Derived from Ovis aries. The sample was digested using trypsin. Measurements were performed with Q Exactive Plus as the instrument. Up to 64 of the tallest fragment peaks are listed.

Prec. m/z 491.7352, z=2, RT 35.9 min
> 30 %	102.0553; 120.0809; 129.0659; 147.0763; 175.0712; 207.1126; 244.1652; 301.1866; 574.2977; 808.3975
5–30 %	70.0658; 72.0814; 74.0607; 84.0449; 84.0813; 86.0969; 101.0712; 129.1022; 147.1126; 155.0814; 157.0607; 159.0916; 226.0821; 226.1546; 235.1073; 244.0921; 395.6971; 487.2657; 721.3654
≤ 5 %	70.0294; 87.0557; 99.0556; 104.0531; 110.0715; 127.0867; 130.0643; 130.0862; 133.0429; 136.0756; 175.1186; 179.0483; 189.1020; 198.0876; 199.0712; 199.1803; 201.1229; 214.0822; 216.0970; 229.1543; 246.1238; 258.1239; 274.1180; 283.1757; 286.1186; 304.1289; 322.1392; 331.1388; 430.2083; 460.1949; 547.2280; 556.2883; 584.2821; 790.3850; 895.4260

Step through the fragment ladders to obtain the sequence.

Precursor record: m/z 491.7352 | charge 2+ | neutral mass 981.456 Da.

y ladder, starting at 19.018 for water plus a proton, read from the C-terminus:
y1 147.1126: +128.0948 = K
y2 244.1652: +97.0526 = P
y3 301.1866: +57.0214 = G
y4 487.2657: +186.0791 = W
y5 574.2977: +87.0320 = S
y6 721.3654: +147.0677 = F
y7 808.3975: +87.0321 = S
y8 895.4260: +87.0285 = S
From the last y ion to the intact peptide (MH+): 87.04 = S

Peptide match SSSFSWGPK; calc. mass 981.456 Da.

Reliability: 99%
Ions assigned: 70.0658 immonium P | 84.0813 immonium K-NH3 | 120.0809 immonium F | 127.0867 internal GP-CO | 129.1022 y_1-H2O+ | 130.0862 y_1-NH3+ | 147.0763 a_2+ | 147.1126 y_1+ | 155.0814 internal GP | 157.0607 b_2-H2O+ | 159.0916 immonium W | 175.0712 b_2+ | 207.1126 internal SF-CO | 226.1546 y_2-H2O+ | 235.1073 internal SF | 244.0921 b_3-H2O+ | 244.1652 y_2+ | 246.1238 internal SW-CO | 274.1180 internal SW | 283.1757 y_3-H2O+ | 301.1866 y_3+ | 304.1289 internal SSF-H2O | 322.1392 internal SSF | 331.1388 internal SWG | 395.6971 y_7-H2O++ | 487.2657 y_4+ | 556.2883 y_5-H2O+ | 574.2977 y_5+ | 721.3654 y_6+ | 790.3850 y_7-H2O+ | 808.3975 y_7+ | 895.4260 y_8+